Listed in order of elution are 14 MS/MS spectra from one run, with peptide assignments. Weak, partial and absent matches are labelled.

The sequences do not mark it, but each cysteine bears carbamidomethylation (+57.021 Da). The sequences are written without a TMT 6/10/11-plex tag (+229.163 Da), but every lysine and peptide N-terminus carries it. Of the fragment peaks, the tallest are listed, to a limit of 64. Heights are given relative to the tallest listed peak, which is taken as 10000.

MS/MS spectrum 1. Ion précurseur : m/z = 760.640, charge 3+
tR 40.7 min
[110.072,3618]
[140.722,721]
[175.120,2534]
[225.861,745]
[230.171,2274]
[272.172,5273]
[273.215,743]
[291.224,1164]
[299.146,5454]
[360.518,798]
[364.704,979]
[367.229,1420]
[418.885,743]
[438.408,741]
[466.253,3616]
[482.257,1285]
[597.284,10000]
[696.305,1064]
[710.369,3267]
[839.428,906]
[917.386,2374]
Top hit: HDDLQTDES[Phospho]SM[Oxidation]DDGHPR (confidence 35%); HDDLQT[Phospho]DESSM[Oxidation]DDGHPR (confidence 35%); HDDLQTDESS[Phospho]M[Oxidation]DDGHPR (confidence 30%)
Same sequence; the site is what is uncertain.
Observed mass: 2278.898 Da
Labelled peaks for the first candidate: 110.072 [imm(H)], 175.120 [y1], 230.171 [cleaved tag], 272.172 [y2], 299.146 [b3^2+], 367.229 [b1], 466.253 [y4], 482.257 [b2], 597.284 [b3], 696.305 [y6], 710.369 [b4]

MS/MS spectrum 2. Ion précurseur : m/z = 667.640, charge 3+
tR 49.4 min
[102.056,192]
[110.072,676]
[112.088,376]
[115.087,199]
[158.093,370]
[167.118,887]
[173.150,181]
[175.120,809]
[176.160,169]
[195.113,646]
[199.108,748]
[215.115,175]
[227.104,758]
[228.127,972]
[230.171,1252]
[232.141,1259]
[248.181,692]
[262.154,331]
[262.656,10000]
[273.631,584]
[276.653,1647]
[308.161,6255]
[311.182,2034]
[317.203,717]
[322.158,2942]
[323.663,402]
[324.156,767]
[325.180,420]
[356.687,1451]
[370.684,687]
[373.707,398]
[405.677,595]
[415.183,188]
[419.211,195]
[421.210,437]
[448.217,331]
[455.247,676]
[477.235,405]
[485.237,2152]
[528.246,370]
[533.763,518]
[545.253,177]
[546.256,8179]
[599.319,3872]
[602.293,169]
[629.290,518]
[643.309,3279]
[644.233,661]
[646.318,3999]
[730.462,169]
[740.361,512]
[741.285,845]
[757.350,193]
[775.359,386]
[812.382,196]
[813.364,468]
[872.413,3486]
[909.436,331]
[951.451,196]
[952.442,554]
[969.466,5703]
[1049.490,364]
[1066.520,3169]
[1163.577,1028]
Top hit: SCS[Phospho]PPPPPPEPTSEGR (confidence 99%)
Elemental formula: C79[13C]4H131N21[15N]O31PS
Observed mass: 1999.898 Da
Labelled peaks: 102.056 [imm(E)], 112.088 [imm(R-17)], 158.093 [y1-17], 167.118 [int(PP-28)], 175.120 [y1], 195.113 [int(PP)], 199.108 [int(PT)], 215.115 [y2-17], 227.104 [int(PE)], 230.171 [cleaved tag], 232.141 [y2], 317.203 [b1], 323.663 [y6^2+], 324.156 [int(PPE)], 415.183 [int(EPTS)], 421.210 [int(PPPE)], 448.217 [y4], 477.235 [b2], 485.237 [y9^2+], 533.763 [y10^2+], 546.256 [b3-98], 629.290 [y6-17], 643.309 [b4-98], 644.233 [b3], 646.318 [y6], 740.361 [b5-98], 741.285 [b4], 757.350 [y7-18], 775.359 [y7], 872.413 [y8], 951.451 [y9-18], 952.442 [y9-17], 969.466 [y9], 1049.490 [y10-17], 1066.520 [y10], 1163.577 [y11]

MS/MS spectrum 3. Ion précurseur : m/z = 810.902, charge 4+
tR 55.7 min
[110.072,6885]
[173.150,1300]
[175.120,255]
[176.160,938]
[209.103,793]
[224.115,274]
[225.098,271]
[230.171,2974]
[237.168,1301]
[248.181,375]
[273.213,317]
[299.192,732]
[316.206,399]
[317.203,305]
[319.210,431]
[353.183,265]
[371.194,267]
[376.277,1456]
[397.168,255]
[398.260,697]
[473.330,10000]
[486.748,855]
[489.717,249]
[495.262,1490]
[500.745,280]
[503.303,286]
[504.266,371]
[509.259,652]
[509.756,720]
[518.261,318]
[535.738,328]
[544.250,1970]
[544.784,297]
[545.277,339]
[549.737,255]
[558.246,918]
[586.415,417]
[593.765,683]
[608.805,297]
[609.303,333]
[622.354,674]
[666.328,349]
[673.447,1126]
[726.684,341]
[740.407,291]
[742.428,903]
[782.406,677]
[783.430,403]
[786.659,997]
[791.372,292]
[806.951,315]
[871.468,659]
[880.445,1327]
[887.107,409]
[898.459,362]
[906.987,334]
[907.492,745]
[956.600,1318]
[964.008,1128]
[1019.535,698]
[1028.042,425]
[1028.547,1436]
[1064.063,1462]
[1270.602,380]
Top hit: SVSHGS[Phospho]NHAQNAEEQRNEPSVSIPK (confidence 50%); S[Phospho]VSHGSNHAQNAEEQRNEPSVSIPK (confidence 40%); SVS[Phospho]HGSNHAQNAEEQRNEPSVSIPK (confidence 5%)
Same sequence; the site is what is uncertain.
Observed mass: 3239.579 Da
Labelled peaks for the first candidate: 110.072 [imm(H)], 209.103 [int(HA)], 225.098 [int(SH)], 230.171 [cleaved tag], 237.168 [y2^2+], 317.203 [b1], 371.194 [int(PSVS)], 376.277 [y1], 398.260 [b2-18], 473.330 [y2], 489.717 [b7^2+], 503.303 [b3], 509.259 [b8-98^2+], 509.756 [b8-98^2+ iso1], 549.737 [b8-17^2+], 558.246 [b8^2+], 586.415 [y3], 593.765 [b9^2+], 608.805 [b10-98^2+], 609.303 [b10-98^2+ iso1], 622.354 [b4-18], 673.447 [y4], 742.428 [y11^2+], 806.951 [y12^2+], 871.468 [y13^2+], 880.445 [b7-98], 906.987 [y14^2+], 956.600 [y7], 964.008 [y15^2+], 1019.535 [y16-17^2+], 1028.042 [y16^2+]

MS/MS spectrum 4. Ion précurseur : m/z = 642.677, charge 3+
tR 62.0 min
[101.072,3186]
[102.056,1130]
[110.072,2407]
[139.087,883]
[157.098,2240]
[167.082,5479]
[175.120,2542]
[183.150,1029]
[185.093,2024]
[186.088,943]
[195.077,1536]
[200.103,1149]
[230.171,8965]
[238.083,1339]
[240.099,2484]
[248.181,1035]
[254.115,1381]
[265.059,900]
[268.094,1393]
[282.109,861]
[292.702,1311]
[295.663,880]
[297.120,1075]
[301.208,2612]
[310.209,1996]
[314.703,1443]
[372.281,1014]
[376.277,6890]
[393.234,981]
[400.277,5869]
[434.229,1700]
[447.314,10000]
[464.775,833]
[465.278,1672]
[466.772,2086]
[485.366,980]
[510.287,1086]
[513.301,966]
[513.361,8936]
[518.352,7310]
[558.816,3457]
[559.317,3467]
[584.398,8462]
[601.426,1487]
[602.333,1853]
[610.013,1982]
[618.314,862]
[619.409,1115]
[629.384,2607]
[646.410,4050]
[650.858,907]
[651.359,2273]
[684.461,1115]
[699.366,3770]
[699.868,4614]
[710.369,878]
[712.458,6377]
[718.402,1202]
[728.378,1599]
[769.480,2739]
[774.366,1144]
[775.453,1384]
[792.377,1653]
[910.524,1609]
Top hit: AVLAQGQS[Phospho]SEQAAK (confidence 60%); AVLAQGQSS[Phospho]EQAAK (confidence 35%)
Same sequence; the site is what is uncertain.
Observed mass: 1925.009 Da
Labelled peaks for the first candidate: 101.072 [imm(Q)], 102.056 [imm(E)], 186.088 [int(QG)], 200.103 [int(AQ)], 230.171 [cleaved tag], 301.208 [b1], 372.281 [a2], 376.277 [y1], 400.277 [b2], 447.314 [y2], 485.366 [a3], 513.361 [b3], 518.352 [y3], 584.398 [b4], 610.013 [prec-98^3+], 629.384 [y4-17], 646.410 [y4], 684.461 [a5], 712.458 [b5], 769.480 [b6], 775.453 [y5]

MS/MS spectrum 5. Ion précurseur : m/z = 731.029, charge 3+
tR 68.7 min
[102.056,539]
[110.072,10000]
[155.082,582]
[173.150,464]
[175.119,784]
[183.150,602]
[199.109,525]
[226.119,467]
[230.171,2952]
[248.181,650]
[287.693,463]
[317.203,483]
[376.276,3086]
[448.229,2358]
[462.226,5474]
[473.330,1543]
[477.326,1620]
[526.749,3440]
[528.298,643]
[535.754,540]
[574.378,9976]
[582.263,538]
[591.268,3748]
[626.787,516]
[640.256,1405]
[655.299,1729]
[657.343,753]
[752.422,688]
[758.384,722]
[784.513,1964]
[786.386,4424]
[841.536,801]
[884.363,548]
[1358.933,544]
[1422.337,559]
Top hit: SQT[Phospho]EEHEEAGPLPTK (confidence 85%); S[Phospho]QTEEHEEAGPLPTK (confidence 15%)
Same sequence; the site is what is uncertain.
Elemental formula: C85[13C]8H150N21[15N]2O35P
Observed mass: 2190.065 Da
Labelled peaks for the first candidate: 102.056 [imm(E)], 110.072 [imm(H)], 155.082 [int(GP)], 199.109 [int(PT)], 226.119 [int(AGP)], 230.171 [cleaved tag], 287.693 [y3^2+], 317.203 [b1], 376.276 [y1], 462.226 [b6-98^2+], 477.326 [y2], 526.749 [b7-98^2+], 528.298 [b3-98], 574.378 [y3], 591.268 [b8-98^2+], 626.787 [b9-98^2+], 640.256 [b8^2+], 655.299 [b10-98^2+], 657.343 [b4-98], 784.513 [y5], 786.386 [b5-98], 841.536 [y6], 884.363 [b5]

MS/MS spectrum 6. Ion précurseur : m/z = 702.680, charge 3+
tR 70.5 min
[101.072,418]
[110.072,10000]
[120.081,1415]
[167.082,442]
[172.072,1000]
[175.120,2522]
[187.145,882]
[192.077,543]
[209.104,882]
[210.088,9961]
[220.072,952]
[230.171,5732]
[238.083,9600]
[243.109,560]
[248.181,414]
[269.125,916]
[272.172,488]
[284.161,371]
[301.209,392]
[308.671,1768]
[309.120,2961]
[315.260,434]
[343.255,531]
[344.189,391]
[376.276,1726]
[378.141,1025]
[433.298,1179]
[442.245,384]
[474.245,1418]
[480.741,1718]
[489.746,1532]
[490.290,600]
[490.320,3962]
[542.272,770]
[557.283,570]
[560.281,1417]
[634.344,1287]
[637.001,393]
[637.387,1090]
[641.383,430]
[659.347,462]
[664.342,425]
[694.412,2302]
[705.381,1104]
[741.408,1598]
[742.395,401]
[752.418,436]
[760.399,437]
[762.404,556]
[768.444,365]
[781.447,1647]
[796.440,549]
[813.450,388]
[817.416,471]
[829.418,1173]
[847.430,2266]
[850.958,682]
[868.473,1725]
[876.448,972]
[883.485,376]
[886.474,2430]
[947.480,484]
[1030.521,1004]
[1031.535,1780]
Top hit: LM[Oxidation]GSAGNATISTVSS[Phospho]TQR (confidence 40%); LM[Oxidation]GSAGNATISTVS[Phospho]STQR (confidence 30%); LM[Oxidation]GSAGNATISTVSST[Phospho]QR (confidence 20%)
Same sequence; the site is what is uncertain.
Observed mass: 2105.018 Da
Labelled peaks for the first candidate: 101.072 [imm(Q)], 175.120 [y1], 230.171 [cleaved tag], 315.260 [a1], 343.255 [b1], 490.290 [b2], 560.281 [y5-98], 634.344 [b4], 641.383 [b5-64], 659.347 [y6-98], 705.381 [b5], 760.399 [y7-98], 762.404 [b6], 847.430 [y8-98], 876.448 [b7], 883.485 [b8-64], 947.480 [b8], 1030.521 [b9-18]

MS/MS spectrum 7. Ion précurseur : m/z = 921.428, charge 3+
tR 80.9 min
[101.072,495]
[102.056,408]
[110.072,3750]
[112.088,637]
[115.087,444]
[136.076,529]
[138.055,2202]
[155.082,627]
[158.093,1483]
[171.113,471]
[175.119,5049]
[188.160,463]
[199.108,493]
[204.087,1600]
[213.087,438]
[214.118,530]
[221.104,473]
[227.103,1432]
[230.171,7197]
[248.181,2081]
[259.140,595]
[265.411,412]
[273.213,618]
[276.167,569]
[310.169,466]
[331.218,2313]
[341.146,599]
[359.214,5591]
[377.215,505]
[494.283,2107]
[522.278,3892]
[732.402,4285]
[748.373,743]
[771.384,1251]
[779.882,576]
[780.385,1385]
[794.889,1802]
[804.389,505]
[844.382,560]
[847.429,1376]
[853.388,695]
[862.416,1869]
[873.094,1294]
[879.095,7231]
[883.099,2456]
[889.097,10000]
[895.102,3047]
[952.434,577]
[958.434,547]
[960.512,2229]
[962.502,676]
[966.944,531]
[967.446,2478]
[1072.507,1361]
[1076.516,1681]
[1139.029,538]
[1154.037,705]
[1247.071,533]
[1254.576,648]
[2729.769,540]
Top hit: EYPENVDSS[Phospho]SRNDIDLQNTTR (confidence 35%); EYPENVDS[Phospho]SSRNDIDLQNTTR (confidence 30%); EYPENVDSSS[Phospho]RNDIDLQNTTR (confidence 30%)
Same sequence; the site is what is uncertain.
Observed mass: 2761.262 Da
Labelled peaks for the first candidate: 101.072 [imm(Q)], 102.056 [imm(E)], 112.088 [imm(R-17)], 136.076 [imm(Y)], 158.093 [y1-17], 175.119 [y1], 230.171 [cleaved tag], 259.140 [y2-17], 276.167 [y2], 331.218 [a1], 341.146 [int(PEN)], 359.214 [b1], 377.215 [y3], 494.283 [a2], 522.278 [b2], 732.402 [y6], 748.373 [b4], 794.889 [y14-98^2+], 847.429 [y7], 862.416 [b5], 960.512 [y8], 966.944 [b15-98^2+], 1076.516 [b7]

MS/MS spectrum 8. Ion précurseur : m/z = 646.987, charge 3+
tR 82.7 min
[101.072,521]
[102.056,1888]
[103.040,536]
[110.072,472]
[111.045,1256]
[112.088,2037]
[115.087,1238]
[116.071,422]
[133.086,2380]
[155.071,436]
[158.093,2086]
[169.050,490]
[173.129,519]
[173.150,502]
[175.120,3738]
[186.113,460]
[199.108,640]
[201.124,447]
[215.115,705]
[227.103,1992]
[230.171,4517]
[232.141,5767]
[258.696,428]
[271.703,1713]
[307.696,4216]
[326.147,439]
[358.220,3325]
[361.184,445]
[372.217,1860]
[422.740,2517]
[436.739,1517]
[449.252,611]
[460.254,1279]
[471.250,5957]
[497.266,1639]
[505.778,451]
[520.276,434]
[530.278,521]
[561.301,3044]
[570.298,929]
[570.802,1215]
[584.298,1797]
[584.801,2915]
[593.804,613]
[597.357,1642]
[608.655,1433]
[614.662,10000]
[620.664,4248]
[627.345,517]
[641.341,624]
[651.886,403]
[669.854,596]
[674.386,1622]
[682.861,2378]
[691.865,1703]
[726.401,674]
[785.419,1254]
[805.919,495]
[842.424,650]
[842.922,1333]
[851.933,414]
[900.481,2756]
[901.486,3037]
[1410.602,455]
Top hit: LRDEES[Phospho]PEITVEGR (confidence 99%)
Elemental formula: C75[13C]4H133N21[15N]O32P
Observed mass: 1937.939 Da
Labelled peaks: 102.056 [imm(E)], 112.088 [imm(R-17)], 158.093 [y1-17], 175.120 [y1], 215.115 [y2-17], 230.171 [cleaved tag], 232.141 [y2], 307.696 [b3^2+], 361.184 [y3], 372.217 [b4^2+], 436.739 [b5^2+], 460.254 [y4], 471.250 [b6-98^2+], 561.301 [y5], 584.298 [b8-98^2+], 597.357 [b3-17], 674.386 [y6], 726.401 [b4-17], 785.419 [y7-18], 900.481 [y8], 901.486 [y8 iso1]

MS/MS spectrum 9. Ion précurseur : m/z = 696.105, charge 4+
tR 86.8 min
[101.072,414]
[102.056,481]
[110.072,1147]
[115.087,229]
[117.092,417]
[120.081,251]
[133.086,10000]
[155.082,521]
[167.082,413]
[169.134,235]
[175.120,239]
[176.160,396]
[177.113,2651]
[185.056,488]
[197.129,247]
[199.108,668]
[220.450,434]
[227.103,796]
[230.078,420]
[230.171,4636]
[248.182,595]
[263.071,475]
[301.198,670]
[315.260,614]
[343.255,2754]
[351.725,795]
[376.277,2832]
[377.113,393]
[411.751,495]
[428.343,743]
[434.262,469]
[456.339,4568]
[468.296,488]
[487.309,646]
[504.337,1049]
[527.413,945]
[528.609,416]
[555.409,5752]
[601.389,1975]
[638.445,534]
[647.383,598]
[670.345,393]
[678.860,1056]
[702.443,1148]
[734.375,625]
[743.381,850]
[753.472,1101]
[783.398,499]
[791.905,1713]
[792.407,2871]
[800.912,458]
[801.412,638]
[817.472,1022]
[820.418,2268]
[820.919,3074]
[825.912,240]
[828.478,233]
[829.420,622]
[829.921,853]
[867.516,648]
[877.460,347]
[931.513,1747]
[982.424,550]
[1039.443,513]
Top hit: LIVM[Oxidation]DNLGPEQERDTGS[Phospho]PQK (confidence 80%); LIVM[Oxidation]DNLGPEQERDT[Phospho]GSPQK (confidence 15%)
Same sequence; the site is what is uncertain.
Observed mass: 2780.391 Da
Labelled peaks for the first candidate: 101.072 [imm(Q)], 102.056 [imm(E)], 155.082 [int(GP)], 199.108 [int(PE-28)], 227.103 [int(PE)], 230.078 [int(DN)], 230.171 [cleaved tag], 263.071 [int(M[Oxidation]D)], 301.198 [y3^2+], 315.260 [a1], 343.255 [b1], 376.277 [y1], 377.113 [int(M[Oxidation]DN)], 428.343 [a2], 456.339 [b2], 487.309 [y2-17], 504.337 [y2], 527.413 [a3], 555.409 [b3], 601.389 [y3], 638.445 [b4-64], 678.860 [y10-98^2+], 702.443 [b4], 743.381 [y11-98^2+], 753.472 [b5-64], 791.905 [y12-98^2+], 792.407 [y12-98^2+ iso1], 817.472 [b5], 820.418 [y13-98^2+], 820.919 [y13-98^2+ iso1], 828.478 [y6-98], 867.516 [b6-64], 931.513 [b6]

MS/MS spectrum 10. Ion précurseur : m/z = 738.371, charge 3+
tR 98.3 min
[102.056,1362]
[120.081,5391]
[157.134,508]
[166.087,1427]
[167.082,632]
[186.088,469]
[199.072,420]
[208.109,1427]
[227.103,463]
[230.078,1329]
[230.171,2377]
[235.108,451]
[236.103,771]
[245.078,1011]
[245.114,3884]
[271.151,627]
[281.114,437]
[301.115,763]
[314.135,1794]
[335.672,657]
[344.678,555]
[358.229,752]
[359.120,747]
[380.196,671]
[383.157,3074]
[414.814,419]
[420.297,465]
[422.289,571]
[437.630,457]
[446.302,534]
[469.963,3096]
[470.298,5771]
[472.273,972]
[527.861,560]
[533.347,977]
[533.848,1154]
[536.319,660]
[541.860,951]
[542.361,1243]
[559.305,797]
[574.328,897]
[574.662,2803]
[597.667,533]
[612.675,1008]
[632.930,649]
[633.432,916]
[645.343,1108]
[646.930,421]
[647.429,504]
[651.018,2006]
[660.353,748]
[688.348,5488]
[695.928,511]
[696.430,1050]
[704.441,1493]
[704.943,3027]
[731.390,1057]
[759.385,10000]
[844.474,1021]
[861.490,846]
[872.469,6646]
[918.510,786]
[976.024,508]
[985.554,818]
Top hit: IRKPEPLDES[Phospho]DNDF (confidence 90%)
Elemental formula: C88[13C]8H152N21[15N]2O34P
Observed mass: 2212.091 Da
Labelled peaks: 102.056 [imm(E)], 120.081 [imm(F)], 166.087 [y1], 230.171 [cleaved tag], 281.114 [y2], 420.297 [b3-17^2+], 533.347 [b5-17^2+], 533.848 [b5-17^2+ iso1], 541.860 [b5^2+], 542.361 [b5^2+ iso1], 646.930 [b7^2+], 647.429 [b7^2+ iso1], 695.928 [b8-17^2+], 704.441 [b8^2+]

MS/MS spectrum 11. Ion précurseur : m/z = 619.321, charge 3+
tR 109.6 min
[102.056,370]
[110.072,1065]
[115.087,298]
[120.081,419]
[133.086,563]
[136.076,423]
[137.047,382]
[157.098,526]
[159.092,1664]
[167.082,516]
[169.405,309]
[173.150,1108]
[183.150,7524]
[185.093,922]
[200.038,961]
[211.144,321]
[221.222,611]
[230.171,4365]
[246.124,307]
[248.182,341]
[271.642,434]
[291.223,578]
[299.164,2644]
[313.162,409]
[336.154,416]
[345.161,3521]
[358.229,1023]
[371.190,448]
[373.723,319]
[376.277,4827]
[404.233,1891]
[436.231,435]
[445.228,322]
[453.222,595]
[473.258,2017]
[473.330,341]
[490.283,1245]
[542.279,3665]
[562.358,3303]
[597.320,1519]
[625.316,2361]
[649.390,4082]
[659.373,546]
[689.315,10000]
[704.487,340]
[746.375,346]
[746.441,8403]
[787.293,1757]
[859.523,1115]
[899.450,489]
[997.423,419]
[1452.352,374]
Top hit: QDS[Phospho]M[Oxidation]PILPSWK (confidence 99%)
Elemental formula: C75[13C]8H133N16[15N]2O25PS
Observed mass: 1854.941 Da
Labelled peaks: 157.098 [int(PS-28)], 159.092 [imm(W)], 167.082 [int(PS-18)], 183.150 [int(PI-28)], 185.093 [int(PS)], 211.144 [int(PI)], 230.171 [cleaved tag], 358.229 [b1], 373.723 [y4^2+], 376.277 [y1], 473.258 [b2], 542.279 [b3-98], 562.358 [y2], 649.390 [y3], 689.315 [b4-98], 746.441 [y4], 787.293 [b4], 859.523 [y5], 899.450 [b6-98], 997.423 [b6]

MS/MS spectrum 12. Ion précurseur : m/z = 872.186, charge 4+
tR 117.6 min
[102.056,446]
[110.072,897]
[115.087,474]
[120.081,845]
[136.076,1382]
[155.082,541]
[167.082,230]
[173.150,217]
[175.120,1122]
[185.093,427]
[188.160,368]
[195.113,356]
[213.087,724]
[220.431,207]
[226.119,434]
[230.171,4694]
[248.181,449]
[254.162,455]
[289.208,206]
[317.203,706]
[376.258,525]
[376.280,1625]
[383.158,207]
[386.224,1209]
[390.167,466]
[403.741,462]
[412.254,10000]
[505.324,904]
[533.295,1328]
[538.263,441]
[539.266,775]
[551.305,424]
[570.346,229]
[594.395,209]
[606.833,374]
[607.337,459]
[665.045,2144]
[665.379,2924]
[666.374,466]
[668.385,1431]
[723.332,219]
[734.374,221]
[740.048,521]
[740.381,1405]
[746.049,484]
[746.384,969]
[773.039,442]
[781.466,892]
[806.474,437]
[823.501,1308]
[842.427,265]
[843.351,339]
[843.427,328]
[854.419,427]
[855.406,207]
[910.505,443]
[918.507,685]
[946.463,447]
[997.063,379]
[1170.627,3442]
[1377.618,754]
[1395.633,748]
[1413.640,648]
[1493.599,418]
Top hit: SS[Phospho]FPDSTEAFDPRKPDPYELYEK (confidence 60%); SSFPDS[Phospho]TEAFDPRKPDPYELYEK (confidence 25%); SSFPDST[Phospho]EAFDPRKPDPYELYEK (confidence 10%)
Same sequence; the site is what is uncertain.
Observed mass: 3484.715 Da
Labelled peaks for the first candidate: 102.056 [imm(E)], 120.081 [imm(F)], 136.076 [imm(Y)], 230.171 [cleaved tag], 289.208 [a1], 317.203 [b1], 376.280 [y1], 386.224 [b2-98], 390.167 [int(PYE)], 505.324 [y2], 533.295 [b3-98], 570.346 [int(KPD)], 665.045 [y12^3+], 665.379 [y12^3+ iso1], 668.385 [y3], 781.466 [y4], 823.501 [int(PRKPD)], 843.351 [b5], 910.505 [y5], 997.063 [y12^2+], 1170.627 [y7], 1395.633 [b11-98], 1493.599 [b11]

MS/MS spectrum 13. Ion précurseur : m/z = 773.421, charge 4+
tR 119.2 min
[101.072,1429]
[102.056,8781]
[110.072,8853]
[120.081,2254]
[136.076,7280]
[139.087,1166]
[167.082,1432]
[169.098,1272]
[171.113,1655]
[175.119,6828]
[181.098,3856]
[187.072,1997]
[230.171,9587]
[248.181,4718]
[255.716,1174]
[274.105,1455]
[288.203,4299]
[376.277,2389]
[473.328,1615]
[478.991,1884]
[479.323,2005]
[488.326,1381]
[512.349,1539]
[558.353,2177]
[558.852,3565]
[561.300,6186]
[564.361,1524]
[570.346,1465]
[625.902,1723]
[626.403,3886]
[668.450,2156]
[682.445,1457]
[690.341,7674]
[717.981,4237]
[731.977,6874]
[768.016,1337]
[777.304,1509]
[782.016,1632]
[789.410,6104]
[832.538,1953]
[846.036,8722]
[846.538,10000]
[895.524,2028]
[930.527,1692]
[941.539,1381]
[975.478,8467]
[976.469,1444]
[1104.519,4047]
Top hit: LKDRLPS[Phospho]IVVEPTEGEVESGELR (confidence 99%)
Elemental formula: C126[13C]8H227N32[15N]2O46P
Observed mass: 3089.655 Da
Labelled peaks: 102.056 [imm(E)], 175.119 [y1], 230.171 [cleaved tag], 274.105 [int(ESG)], 288.203 [y2], 561.300 [y5], 625.902 [b7-98^2+], 682.445 [b8-98^2+], 690.341 [y6], 731.977 [b9-98^2+], 789.410 [y7], 846.036 [b11-98^2+], 846.538 [b11-98^2+ iso1], 975.478 [y9], 1104.519 [y10]

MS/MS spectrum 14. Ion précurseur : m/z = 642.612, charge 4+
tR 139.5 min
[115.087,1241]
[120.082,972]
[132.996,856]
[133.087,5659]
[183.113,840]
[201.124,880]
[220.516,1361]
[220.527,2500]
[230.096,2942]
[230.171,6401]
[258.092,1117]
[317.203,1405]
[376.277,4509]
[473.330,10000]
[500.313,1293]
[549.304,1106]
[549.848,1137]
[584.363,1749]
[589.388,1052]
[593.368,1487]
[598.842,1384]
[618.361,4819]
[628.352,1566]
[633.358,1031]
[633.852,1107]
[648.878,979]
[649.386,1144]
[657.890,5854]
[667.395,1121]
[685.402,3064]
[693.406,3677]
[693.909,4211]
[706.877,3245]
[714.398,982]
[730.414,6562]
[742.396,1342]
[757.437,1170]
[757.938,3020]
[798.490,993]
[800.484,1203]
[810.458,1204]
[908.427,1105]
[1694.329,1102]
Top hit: KIS[Phospho]TEVSEAAGLLPCPK (confidence 60%); KIST[Phospho]EVSEAAGLLPCPK (confidence 40%)
Same sequence; the site is what is uncertain.
Observed mass: 2566.419 Da
Labelled peaks for the first candidate: 230.096 [int(PC-28)], 230.171 [cleaved tag], 258.092 [int(PC)], 376.277 [y1], 473.330 [y2], 500.313 [b5-98^2+], 549.304 [b5^2+], 549.848 [b6-98^2+], 593.368 [b7-98^2+], 598.842 [b6^2+], 633.358 [y3], 657.890 [b8-98^2+], 693.406 [b9-98^2+], 693.909 [b9-98^2+ iso1], 706.877 [b8^2+], 730.414 [y4], 742.396 [b9^2+], 757.437 [b11-98^2+]

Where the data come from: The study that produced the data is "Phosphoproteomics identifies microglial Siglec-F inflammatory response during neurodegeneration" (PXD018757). Source species: Mus musculus. The sample: method: TMT labelled, phosphopeptide enrichment, LC-MS/MS. Enzymatic digestion was performed using trypsin. The experiment used HCD for fragmentation.